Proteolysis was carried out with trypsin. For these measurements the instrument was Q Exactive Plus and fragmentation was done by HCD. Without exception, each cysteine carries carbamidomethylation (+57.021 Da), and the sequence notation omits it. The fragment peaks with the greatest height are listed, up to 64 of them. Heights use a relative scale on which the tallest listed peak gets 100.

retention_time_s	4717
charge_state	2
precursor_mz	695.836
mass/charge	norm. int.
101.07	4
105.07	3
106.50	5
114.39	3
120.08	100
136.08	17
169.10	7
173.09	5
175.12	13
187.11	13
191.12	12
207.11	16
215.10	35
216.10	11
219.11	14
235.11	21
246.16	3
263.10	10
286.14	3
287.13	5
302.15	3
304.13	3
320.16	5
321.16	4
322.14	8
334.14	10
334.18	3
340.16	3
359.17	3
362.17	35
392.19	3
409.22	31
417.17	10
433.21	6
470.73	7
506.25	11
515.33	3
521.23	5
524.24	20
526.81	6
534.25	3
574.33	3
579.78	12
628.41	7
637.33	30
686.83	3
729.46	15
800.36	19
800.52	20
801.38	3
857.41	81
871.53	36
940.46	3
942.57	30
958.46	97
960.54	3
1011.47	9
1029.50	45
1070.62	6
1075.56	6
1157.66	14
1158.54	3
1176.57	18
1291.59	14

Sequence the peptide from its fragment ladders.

The precursor ion at m/z 695.836 carries charge 2+, so its neutral mass is 1389.657 Da.

y ladder, read from the C-terminal end, beginning with water plus a proton (19.018):
y1 175.12: +156.10 = R
y2 246.16: +71.04 = A
y3 409.22: +163.06 = Y
y4 524.24: +115.02 = D
y5 637.33: +113.09 = L/I
y7 857.41: +220.08 = a mass that would fit G + Y
y8 958.46: +101.05 = T
y9 1029.50: +71.04 = A
y10 1176.57: +147.07 = F
y11 1291.59: +115.02 = D
Gap between the last y ion and the whole peptide (MH+): 99.07 = V

Starting from a proton (1.007), the b series reads from the N-terminus:
b2 215.10: +214.09 = a mass that would fit D + V
b3 362.17: +147.07 = F
b4 433.21: +71.04 = A
b5 534.25: +101.04 = T

The steps fix VDFAT<gap 220.08>LDYAR, where a mass stands for residues that they leave open. I and L are not distinguished.

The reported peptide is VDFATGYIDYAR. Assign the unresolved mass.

GY weighs 220.085, for the gap of 220.08.
Total: 1389.656 Da calculated, 1389.657 Da from the precursor.

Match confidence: 99%
Peak annotations:
| m/z | ion |
|---|---|
| 120.08 | Imm-F |
| 958.46 | y8 |
| 857.41 | y7 |
| 1029.50 | y9 |
| 215.10 | b2 |
| 362.17 | b3 |
| 409.22 | y3 |
| 637.33 | y5 |
| 524.24 | y4 |
| 1176.57 | y10 |
| 136.08 | Imm-Y |
| 219.11 | int(FA) |
| 1291.59 | y11 |
| 187.11 | a2 |
| 175.12 | y1 |
| 191.12 | int(FA-CO) |
| 579.78 | y10-H2O^2 |
| 506.25 | y9-H2O^2 |
| 334.14 | int(DFA) |
| 263.10 | int(DF) |
| 470.73 | y8-H2O^2 |
| 433.21 | b4 |
| 173.09 | int(AT) |
| 320.16 | int(FAT) |
| 302.15 | int(FAT-H2O) |
| 334.18 | a3 |
| 534.25 | b5 |
| 940.46 | y8-H2O |
| 686.83 | prec-H2O^2 |
| 392.19 | y3-NH3 |
| 246.16 | y2 |
Probably co-isolated: AYSQAAATLNLLR (2+), giving b2 235.11, b3 322.14, y4 515.33, b5 521.23, y5 628.41, y6 729.46, y8 871.53, y9 942.57, y11 1157.66